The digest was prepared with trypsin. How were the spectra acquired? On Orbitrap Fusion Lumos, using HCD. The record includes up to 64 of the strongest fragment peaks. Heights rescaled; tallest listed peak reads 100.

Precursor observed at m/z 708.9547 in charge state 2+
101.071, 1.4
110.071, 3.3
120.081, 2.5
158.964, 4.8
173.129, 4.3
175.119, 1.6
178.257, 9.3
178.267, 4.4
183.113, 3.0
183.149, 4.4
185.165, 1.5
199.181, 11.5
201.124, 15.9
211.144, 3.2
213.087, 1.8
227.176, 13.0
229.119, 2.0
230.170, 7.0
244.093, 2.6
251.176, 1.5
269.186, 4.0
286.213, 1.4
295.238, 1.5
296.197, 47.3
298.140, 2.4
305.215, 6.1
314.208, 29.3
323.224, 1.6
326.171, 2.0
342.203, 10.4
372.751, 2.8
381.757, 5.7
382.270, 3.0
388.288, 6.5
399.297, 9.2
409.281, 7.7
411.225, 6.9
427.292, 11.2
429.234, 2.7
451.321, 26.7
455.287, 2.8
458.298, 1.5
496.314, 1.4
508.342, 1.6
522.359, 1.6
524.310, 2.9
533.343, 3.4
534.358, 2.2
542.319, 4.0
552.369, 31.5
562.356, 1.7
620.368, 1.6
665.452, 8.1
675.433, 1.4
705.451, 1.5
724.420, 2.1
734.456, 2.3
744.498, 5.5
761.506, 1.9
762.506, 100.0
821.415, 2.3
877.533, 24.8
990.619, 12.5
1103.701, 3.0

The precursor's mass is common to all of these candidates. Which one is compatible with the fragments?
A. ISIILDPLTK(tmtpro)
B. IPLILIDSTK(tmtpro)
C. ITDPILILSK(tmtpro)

Answer: A
Count of matched b and y ions: 10 for A, 3 for B and 1 for C.

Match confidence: 0.99
Ion assignments: y4 (762.51), b3-H2O (296.20), y2 (552.37), b3 (314.21), y1 (451.32), y5 (877.53), b2 (201.12), internal-II (227.18), y6 (990.62), internal-II-CO (199.18), b4 (427.29), internal-ILD (342.20), a4 (399.30), y3 (665.45), b4-H2O (409.28), tag ion (305.22), y4-H2O (744.50), internal-PL-CO (183.15), a2 (173.13), internal-PL (211.14), y7 (1103.70), b2-H2O (183.11), internal-IILD (455.29), y2-H2O (534.36), internal-LDP (326.17), internal-LD (229.12), internal-DP (213.09), a3 (286.21)